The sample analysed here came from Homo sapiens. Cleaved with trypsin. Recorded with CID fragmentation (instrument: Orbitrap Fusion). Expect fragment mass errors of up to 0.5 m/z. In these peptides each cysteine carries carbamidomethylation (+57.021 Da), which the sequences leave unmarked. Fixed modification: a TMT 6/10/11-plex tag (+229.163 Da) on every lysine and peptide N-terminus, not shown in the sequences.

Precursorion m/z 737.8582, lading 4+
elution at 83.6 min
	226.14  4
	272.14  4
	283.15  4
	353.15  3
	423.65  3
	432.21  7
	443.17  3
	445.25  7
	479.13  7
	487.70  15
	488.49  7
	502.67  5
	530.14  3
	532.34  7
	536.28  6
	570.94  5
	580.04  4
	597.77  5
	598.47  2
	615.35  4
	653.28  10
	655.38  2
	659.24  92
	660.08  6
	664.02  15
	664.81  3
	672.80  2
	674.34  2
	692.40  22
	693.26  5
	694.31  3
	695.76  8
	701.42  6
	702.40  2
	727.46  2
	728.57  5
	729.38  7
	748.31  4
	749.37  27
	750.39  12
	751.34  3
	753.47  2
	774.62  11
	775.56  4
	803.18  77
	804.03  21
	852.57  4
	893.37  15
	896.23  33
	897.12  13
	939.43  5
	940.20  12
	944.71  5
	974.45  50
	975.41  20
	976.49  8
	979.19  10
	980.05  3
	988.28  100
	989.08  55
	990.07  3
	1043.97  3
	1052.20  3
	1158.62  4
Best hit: SQSCGPQPSWGASCPELRPHVEPR
Estimated probability: 0.99
Monoisotopic mass: 2947.4020 Da | Mass error: +0.6 ppm | Intensity explained: 63% | Protein: Keratinocyte proline-rich protein (KPRP, Q5T749) | Species: Homo sapiens | Precursor neutral mass: 2947.404 Da
Annotated peaks:
y17(2+)	988.28
y17(3+)	659.24
y14(2+)	803.18
b7	974.45
y15(2+)	896.23
b5	749.37
b4	692.40
b7 isotope	975.41
b22(3+)	893.37
b5 isotope	750.39
y13(2+)	774.62
y17-18(2+)	979.19
b2	445.25
b3	532.34
b4 isotope	693.26
y16(2+)	939.43
y10(2+)	615.35
y2	272.14
b9	1158.62
y18(2+)	1052.20
b4-18	674.34